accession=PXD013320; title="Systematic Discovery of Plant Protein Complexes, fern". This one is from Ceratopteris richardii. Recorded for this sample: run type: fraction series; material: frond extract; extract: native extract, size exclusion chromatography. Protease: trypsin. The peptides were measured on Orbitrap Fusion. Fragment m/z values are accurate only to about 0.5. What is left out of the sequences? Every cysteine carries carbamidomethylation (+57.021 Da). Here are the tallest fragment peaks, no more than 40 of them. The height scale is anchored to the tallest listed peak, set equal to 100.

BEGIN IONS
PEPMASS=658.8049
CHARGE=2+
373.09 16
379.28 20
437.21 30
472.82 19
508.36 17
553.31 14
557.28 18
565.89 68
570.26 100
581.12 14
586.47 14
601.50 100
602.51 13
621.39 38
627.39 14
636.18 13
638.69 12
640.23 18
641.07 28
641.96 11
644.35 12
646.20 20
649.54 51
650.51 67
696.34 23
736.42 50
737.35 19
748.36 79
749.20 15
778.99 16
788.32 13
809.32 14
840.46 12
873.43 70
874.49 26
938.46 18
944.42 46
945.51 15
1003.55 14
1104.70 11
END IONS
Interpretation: DAWAHDLEFGR (60%); else DAWAHDIEFGR (35%)
Neutral mass: 1315.595 Da
What each peak is under the best match:
- b3, 373.09
- y3, 379.28
- y7^2+, 437.21
- y8^2+, 472.82
- y4, 508.36
- a5, 553.31
- y9^2+, 565.89
- y10^2+, 601.50
- y5, 621.39
- p-H2O^2+, 649.54
- b6, 696.34
- y6, 736.42
- y6 M+1, 737.35
- b7, 809.32
- y7, 873.43
- y7 M+1, 874.49
- b8, 938.46
- y8, 944.42
- y8 M+1, 945.51